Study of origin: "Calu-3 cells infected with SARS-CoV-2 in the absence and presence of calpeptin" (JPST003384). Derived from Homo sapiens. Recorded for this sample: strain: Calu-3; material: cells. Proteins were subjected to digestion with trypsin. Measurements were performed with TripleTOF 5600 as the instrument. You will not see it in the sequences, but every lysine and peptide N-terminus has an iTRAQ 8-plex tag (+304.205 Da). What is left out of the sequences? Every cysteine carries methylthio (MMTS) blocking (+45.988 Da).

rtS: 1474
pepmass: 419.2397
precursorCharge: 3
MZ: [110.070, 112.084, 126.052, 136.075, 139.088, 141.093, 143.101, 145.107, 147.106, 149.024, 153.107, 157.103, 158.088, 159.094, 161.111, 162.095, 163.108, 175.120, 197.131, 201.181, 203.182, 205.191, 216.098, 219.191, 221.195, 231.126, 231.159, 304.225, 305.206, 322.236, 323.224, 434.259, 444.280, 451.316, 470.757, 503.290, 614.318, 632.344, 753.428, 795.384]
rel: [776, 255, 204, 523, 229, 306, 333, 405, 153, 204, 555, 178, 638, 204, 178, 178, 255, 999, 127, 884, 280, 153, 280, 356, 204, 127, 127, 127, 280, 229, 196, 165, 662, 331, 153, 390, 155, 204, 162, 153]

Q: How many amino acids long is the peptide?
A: 7 residues long.

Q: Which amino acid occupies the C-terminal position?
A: R (arginine).

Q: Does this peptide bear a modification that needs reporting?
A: Nope.

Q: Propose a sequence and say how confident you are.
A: RYESQLR 0.95

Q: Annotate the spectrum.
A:
* 136.075 = Imm-Y
* 175.120 = y1
* 231.159 = b1 2+
* 503.290 = y4
* 614.318 = y5-H2O
* 632.344 = y5
* 753.428 = b3
* 795.384 = y6

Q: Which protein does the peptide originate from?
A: Prefoldin subunit 6 (PFDN6, O15212), residues 89 to 95.

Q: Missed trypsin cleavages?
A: 1, namely after R1.